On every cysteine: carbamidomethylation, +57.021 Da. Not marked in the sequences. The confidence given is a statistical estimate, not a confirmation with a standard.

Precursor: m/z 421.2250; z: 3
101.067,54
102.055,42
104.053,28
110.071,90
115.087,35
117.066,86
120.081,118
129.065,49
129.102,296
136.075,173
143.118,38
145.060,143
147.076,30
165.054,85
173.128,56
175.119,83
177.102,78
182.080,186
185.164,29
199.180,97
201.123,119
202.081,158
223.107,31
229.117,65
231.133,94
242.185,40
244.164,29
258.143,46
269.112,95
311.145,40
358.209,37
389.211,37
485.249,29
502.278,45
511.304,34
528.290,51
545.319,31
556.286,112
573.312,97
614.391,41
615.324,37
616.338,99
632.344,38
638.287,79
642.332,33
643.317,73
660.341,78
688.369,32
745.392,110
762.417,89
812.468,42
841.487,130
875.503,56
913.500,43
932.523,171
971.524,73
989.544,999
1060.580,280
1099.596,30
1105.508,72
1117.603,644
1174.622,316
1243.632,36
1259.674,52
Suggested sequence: SGGAGGLGSLRSSR
Estimated confidence: high
Mods: none
Elemental formula: C49H88N20O19
Intensity explained: 52%
Backbone bonds with an ion: 8 of 13
Protein: Desmin (Des, P31001)
Protein's organism: Mus musculus
Matched peaks:
101.067,54 <unknown>
102.055,42 <unknown>
104.053,28 <unknown>
110.071,90 <unknown>
115.087,35 <unknown>
117.066,86 <a2>
120.081,118 <unknown>
129.065,49 <internal GA>
129.102,296 <unknown>
136.075,173 <unknown>
143.118,38 <unknown>
145.060,143 <b2>
147.076,30 <unknown>
165.054,85 <unknown>
173.128,56 <internal SL-CO>
175.119,83 <y1>
177.102,78 <unknown>
182.080,186 <unknown>
185.164,29 <unknown>
199.180,97 <unknown>
201.123,119 <internal SL>
202.081,158 <b3>
223.107,31 <unknown>
229.117,65 <unknown>
231.133,94 <unknown>
242.185,40 <unknown>
244.164,29 <unknown>
258.143,46 <internal LGS>
269.112,95 <unknown>
311.145,40 <unknown>
358.209,37 <unknown>
389.211,37 <unknown>
485.249,29 <unknown>
502.278,45 <unknown>
511.304,34 <unknown>
528.290,51 <unknown>
545.319,31 <unknown>
556.286,112 <unknown>
573.312,97 <unknown>
614.391,41 <unknown>
615.324,37 <unknown>
616.338,99 <unknown>
632.344,38 <unknown>
638.287,79 <unknown>
642.332,33 <unknown>
643.317,73 <unknown>
660.341,78 <unknown>
688.369,32 <y6-NH3>
745.392,110 <y7-NH3>
762.417,89 <y7>
812.468,42 <unknown>
841.487,130 <unknown>
875.503,56 <y8>
913.500,43 <unknown>
932.523,171 <y9>
971.524,73 <unknown>
989.544,999 <y10>
1060.580,280 <y11>
1099.596,30 <y12-H2O>
1105.508,72 <unknown>
1117.603,644 <y12>
1174.622,316 <y13>
1243.632,36 <unknown>
1259.674,52 <unknown>

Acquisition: Origin (species): Mus musculus. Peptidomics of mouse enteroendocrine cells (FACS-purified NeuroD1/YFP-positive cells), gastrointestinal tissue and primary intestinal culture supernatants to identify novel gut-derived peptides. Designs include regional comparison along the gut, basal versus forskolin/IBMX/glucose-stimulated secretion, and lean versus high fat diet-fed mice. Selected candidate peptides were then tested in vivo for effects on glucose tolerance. Sample preparation did not include digestion with a protease. Instrument | Q Exactive.